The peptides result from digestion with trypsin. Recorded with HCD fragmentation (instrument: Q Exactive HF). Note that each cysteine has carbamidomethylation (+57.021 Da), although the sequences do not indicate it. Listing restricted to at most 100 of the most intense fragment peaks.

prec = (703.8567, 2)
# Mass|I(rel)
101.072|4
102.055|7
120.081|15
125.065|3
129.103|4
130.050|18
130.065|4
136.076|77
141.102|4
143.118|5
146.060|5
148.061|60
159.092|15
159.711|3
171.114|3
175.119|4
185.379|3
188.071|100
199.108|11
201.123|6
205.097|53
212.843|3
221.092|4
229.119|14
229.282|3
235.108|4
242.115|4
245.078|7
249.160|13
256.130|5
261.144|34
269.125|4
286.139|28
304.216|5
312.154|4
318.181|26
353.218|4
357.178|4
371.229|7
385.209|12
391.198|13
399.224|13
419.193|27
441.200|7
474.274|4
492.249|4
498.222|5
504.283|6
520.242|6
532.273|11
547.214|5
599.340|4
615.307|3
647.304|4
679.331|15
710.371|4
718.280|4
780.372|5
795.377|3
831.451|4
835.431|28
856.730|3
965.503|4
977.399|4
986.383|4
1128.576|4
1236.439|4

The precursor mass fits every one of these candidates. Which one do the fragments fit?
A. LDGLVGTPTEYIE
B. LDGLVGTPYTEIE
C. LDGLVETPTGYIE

LDGLVETPTGYIE, option C. Matched b and y ions by option: 5 for A, 5 for B and 7 for C.

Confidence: 0.99
Fragment annotation: immonium E at 102.055, y1-H2O at 130.050, immonium Y at 136.076, y1 at 148.061, a2 at 201.123, b2 at 229.119, int. PTG at 256.130, y2 at 261.144, b3 at 286.139, int. TPTG at 357.178, a4 at 371.229, int. DGLV at 385.209, b4 at 399.224, int. PTGY at 419.193, int. PTGYI at 532.273, y6 at 679.331, b7-H2O at 710.371, y7 at 780.372, b10-H2O at 965.503